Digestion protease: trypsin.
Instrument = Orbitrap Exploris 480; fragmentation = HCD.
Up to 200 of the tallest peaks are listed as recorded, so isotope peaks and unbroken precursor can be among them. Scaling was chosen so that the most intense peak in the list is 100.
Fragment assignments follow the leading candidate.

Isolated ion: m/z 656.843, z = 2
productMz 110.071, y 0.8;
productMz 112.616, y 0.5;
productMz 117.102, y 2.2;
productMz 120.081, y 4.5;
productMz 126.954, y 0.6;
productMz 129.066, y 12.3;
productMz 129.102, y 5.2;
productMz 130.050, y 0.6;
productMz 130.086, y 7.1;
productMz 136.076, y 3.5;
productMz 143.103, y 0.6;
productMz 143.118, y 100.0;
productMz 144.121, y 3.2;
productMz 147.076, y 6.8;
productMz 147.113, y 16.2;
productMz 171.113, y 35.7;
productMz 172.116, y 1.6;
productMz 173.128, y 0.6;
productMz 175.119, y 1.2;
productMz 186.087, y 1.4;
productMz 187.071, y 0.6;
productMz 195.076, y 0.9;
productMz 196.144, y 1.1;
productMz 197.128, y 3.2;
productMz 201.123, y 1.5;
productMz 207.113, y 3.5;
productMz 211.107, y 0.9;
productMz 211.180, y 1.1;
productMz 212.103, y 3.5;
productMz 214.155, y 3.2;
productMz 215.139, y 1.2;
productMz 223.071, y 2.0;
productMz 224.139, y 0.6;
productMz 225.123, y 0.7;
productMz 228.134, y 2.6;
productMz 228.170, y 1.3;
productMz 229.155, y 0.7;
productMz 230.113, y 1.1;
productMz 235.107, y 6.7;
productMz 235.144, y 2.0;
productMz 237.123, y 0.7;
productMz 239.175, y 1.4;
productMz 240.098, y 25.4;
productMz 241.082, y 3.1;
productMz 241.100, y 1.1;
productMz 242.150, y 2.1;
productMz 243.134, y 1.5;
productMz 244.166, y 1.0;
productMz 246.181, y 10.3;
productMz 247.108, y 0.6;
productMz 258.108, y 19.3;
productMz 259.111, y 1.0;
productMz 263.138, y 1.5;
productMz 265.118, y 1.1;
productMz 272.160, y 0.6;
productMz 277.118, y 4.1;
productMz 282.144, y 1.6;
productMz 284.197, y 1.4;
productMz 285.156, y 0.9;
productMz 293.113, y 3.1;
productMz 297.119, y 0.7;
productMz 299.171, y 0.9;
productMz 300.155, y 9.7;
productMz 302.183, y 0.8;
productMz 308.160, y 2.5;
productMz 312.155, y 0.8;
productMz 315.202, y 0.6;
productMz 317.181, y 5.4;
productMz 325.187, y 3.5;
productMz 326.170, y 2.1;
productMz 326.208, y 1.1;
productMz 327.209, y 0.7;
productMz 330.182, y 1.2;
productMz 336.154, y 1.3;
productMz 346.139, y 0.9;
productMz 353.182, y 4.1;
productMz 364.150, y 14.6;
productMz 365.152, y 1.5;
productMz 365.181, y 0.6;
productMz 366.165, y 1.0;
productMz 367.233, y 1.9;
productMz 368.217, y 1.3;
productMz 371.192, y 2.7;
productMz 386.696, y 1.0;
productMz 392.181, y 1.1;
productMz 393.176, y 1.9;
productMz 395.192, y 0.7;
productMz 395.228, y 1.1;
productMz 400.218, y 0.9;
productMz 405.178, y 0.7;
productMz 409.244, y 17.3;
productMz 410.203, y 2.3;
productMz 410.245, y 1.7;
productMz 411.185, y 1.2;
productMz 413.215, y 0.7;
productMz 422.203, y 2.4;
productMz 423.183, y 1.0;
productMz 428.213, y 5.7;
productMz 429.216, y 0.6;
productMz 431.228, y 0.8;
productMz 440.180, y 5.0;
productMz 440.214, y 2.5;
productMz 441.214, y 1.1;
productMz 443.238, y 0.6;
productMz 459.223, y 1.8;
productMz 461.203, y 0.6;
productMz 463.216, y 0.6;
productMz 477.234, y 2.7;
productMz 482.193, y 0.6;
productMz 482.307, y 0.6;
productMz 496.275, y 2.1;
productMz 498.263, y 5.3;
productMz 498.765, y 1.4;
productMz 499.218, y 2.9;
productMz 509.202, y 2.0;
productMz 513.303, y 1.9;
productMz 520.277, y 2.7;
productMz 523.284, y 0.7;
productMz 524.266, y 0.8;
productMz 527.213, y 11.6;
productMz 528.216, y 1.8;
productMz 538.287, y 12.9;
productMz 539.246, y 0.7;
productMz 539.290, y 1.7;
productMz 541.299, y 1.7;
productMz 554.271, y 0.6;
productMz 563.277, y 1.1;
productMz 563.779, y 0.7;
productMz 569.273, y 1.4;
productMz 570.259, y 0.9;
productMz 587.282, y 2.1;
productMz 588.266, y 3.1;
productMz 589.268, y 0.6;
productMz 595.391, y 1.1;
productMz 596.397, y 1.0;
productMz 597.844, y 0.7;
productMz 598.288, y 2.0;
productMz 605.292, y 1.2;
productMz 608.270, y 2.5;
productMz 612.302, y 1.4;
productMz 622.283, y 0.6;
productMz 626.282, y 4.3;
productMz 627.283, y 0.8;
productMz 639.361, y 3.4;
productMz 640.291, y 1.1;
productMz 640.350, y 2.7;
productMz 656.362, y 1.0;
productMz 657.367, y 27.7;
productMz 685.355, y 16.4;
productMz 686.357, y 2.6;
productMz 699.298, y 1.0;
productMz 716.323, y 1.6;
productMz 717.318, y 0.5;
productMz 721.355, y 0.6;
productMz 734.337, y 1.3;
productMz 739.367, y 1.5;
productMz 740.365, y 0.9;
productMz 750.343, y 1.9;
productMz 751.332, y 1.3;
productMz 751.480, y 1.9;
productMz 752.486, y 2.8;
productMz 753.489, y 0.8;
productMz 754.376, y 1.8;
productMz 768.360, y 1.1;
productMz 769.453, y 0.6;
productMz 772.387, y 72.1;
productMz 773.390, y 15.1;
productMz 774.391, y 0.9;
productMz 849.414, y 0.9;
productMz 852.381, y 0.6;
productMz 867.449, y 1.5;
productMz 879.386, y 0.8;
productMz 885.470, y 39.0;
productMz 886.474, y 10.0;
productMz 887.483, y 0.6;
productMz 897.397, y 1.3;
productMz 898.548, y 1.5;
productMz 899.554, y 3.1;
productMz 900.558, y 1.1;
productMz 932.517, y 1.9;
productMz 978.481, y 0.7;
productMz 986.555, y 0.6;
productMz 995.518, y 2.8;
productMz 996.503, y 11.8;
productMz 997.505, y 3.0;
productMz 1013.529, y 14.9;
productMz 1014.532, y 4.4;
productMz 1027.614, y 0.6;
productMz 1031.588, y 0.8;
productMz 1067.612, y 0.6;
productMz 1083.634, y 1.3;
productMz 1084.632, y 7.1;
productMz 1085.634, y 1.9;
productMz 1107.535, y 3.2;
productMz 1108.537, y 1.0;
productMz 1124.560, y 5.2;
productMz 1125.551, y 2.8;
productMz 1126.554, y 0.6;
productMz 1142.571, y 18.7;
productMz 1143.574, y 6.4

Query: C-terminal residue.
Lysine (K).

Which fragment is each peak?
{"147.113": "y1 +K", "246.181": "y2 +V", "409.244": "y3 +Y", "538.287": "y4 +E", "685.355": "y5 +F", "772.387": "y6 +S", "386.696": "y6^2", "885.470": "y7 +I", "443.238": "y7^2", "1013.529": "y8 +Q", "1142.571": "y9 +E", "171.113": "b2 +GI", "300.155": "b3 +E", "428.213": "b4 +Q", "541.299": "b5 +I", "129.102": "y1-H2O", "130.086": "y1-NH3", "228.170": "y2-H2O", "229.155": "y2-NH3", "520.277": "y4-H2O", "754.376": "y6-H2O", "995.518": "y8-H2O", "996.503": "y8-NH3", "498.263": "y8-H2O^2", "1124.560": "y9-H2O", "563.277": "y9-NH3^2", "282.144": "b3-H2O", "410.203": "b4-H2O", "411.185": "b4-NH3", "523.284": "b5-H2O", "524.266": "b5-NH3", "143.118": "a2", "272.160": "a3", "400.218": "a4", "513.303": "a5", "173.128": "internal-IS-CO", "201.123": "internal-IS", "207.113": "internal-SF-CO", "214.155": "internal-QI-CO", "215.139": "internal-IE-CO", "225.123": "internal-IE-H2O", "230.113": "internal-EQ-CO", "235.107": "internal-SF", "235.144": "internal-YV-CO", "240.098": "internal-EQ-H2O", "242.150": "internal-QI", "243.134": "internal-IE", "258.108": "internal-EQ", "263.138": "internal-YV", "265.118": "internal-EY-CO", "277.118": "internal-FE", "293.113": "internal-EY", "346.139": "internal-SFE-H2O", "353.182": "internal-IEQ-H2O", "364.150": "internal-SFE", "371.192": "internal-IEQ", "392.181": "internal-EYV", "440.180": "internal-FEY", "477.234": "internal-ISFE", "527.213": "internal-SFEY", "539.246": "internal-FEYV", "120.081": "Imm-F", "136.076": "Imm-Y", "144.121": "a2 iso1", "172.116": "b2 iso1", "241.100": "internal-EQ-H2O iso1", "259.111": "internal-EQ iso1", "365.152": "internal-SFE iso1", "410.245": "y3 iso1", "429.216": "b4 iso1", "498.765": "y8-H2O^2 iso1", "528.216": "internal-SFEY iso1", "539.290": "y4 iso1", "563.779": "y9-NH3^2 iso1", "686.357": "y5 iso1", "773.390": "y6 iso1", "774.391": "y6 iso2", "886.474": "y7 iso1", "887.483": "y7 iso2", "997.505": "y8-NH3 iso1", "1014.532": "y8 iso1", "1143.574": "y9 iso1"}

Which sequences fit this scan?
{"GIEQISFEYVK": 0.99}